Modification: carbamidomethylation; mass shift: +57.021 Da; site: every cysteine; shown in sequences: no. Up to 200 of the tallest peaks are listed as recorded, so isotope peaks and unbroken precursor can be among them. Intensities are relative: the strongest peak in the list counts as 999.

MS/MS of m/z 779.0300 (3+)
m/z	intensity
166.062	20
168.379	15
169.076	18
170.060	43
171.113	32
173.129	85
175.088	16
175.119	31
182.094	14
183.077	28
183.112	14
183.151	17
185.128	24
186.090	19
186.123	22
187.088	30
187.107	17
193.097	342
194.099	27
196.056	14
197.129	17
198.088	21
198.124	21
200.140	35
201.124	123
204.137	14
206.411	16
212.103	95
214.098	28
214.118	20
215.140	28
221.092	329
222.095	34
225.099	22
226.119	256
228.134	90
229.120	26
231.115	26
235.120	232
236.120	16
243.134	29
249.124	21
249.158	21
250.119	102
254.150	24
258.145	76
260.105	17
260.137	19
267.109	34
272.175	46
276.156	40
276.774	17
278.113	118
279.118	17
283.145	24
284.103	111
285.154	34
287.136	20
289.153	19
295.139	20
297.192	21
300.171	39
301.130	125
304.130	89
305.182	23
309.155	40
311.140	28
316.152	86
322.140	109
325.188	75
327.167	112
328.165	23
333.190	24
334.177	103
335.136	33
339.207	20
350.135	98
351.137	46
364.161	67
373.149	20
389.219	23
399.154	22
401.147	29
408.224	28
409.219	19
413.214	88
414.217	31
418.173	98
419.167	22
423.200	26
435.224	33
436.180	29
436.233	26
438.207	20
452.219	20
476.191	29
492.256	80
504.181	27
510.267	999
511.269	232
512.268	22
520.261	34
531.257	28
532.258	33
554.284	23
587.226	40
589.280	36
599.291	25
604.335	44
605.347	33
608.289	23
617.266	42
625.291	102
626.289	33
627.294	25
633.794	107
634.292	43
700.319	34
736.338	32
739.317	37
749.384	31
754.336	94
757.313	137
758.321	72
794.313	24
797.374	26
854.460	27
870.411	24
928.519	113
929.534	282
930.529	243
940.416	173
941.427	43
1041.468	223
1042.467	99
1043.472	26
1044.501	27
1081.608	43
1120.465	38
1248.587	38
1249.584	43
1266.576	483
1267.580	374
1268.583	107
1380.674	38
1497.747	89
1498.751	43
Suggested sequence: GYIWNYGTLPQTWEDPHEK with an M+1 precursor
Match probability: 0.55
Alternative assignments: GYIWN(deam)YGTLPQTWEDPHEK [0.35]
Annotated peaks, assuming the first: 276.16 y2, 413.21 y3, 510.27 y4, 625.29 y5, 754.34 y6, 940.42 y7, 1041.47 y8, 1266.58 y10, 633.79 y10^2, 221.09 b2, 334.18 b3, 520.26 b4, 258.15 y2-H2O, 492.26 y4-H2O, 617.27 b5-NH3, 193.10 a2, 197.13 internal TL-H2O, 198.12 internal PQ-CO, 215.14 internal TL, 226.12 internal PQ, 235.12 internal PH, 250.12 internal NY-CO, 267.11 internal HE, 272.18 internal IW-CO, 278.11 internal NY, 300.17 internal IW, 301.13 internal WN, 304.13 internal YGT-H2O, 309.16 internal PQT-H2O, 322.14 internal YGT, 327.17 internal PQT, 335.14 internal NYG, 364.16 internal PHE, 414.22 internal IWN, 435.22 internal YGTL, 436.18 internal NYGT, 757.31 internal PQTWED, 194.10 a2 M+1, 222.10 b2 M+1, 279.12 internal NY M+1, 511.27 y4 M+1, 512.27 y4 M+2, 626.29 y5 M+1, 627.29 y5 M+2, 634.29 y10^2 M+1, 758.32 internal PQTWED M+1, 941.43 y7 M+1, 1042.47 y8 M+1, 1043.47 y8 M+2, 1267.58 y10 M+1, 1268.58 y10 M+2

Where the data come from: Species sampled: Homo sapiens. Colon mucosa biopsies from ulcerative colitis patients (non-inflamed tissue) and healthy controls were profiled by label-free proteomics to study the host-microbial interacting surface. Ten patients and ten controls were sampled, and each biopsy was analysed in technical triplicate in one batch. Digestion enzyme: trypsin. Fragmentation technique: HCD.